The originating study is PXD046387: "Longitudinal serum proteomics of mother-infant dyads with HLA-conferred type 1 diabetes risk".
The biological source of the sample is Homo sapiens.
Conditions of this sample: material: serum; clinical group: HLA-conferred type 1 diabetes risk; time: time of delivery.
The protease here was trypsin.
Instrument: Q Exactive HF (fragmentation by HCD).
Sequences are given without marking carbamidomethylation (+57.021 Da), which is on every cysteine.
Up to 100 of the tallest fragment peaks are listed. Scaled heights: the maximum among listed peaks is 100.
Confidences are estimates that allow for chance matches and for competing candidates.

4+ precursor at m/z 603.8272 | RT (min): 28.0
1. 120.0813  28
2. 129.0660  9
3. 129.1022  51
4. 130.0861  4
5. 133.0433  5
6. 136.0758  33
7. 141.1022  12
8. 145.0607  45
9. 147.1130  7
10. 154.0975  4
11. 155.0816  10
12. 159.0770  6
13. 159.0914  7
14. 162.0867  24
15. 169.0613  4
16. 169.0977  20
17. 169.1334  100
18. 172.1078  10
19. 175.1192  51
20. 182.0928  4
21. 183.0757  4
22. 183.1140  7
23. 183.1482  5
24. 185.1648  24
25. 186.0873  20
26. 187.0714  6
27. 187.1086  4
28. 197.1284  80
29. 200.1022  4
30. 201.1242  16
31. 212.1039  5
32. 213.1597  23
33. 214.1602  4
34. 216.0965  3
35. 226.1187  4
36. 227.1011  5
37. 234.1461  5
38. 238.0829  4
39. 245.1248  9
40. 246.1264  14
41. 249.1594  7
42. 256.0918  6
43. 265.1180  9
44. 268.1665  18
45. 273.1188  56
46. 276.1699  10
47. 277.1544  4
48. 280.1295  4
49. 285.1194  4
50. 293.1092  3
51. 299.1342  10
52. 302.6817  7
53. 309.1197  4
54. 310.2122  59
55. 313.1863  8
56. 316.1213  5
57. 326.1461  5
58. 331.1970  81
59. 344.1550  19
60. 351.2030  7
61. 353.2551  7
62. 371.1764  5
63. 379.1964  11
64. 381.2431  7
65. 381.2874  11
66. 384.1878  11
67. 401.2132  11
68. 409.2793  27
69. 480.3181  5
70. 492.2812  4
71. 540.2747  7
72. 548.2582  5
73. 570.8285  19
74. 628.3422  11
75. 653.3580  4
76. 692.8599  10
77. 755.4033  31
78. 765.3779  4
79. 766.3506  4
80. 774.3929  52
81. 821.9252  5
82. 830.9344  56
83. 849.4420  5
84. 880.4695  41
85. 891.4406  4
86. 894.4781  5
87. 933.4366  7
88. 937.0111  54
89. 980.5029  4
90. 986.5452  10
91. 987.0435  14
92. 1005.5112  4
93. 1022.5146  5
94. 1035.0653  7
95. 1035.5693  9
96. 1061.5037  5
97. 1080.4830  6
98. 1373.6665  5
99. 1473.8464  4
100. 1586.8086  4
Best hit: SGQAPVLVIYEDSK(+14.02)RPSGIPER, 0.70; alternatively SGQAPVLVIYEDSKR(+14.02)PSGIPER, 0.15
These differ only in where the modification sits.
Protein: Immunoglobulin lambda variable 3-10 (IGLV3-10, A0A075B6K4)
Ions assigned under the best match: 136.0758 = imm(Y), 145.0607 = b2, 175.1192 = y1, 245.1248 = a3, 256.0918 = b3-NH3, 268.1665 = int APV, 273.1188 = b3, 277.1544 = y5-H2O++, 310.2122 = int PVL, 326.1461 = b4-H2O, 344.1550 = b4, 384.1878 = y3-NH3, 401.2132 = y3, 409.2793 = int PVLV, 540.2747 = b6, 570.8285 = y10++, 628.3422 = y11++, 653.3580 = b7, 692.8599 = y12++, 755.4033 = y7, 774.3929 = y13++, 821.9252 = y14-H2O++, 830.9344 = y14++, 880.4695 = y15++, 894.4781 = y8-NH3, 937.0111 = y16++, 986.5452 = y17++, 987.0435 = y17++ isotope, 1035.0653 = y18++, 1035.5693 = y18++ isotope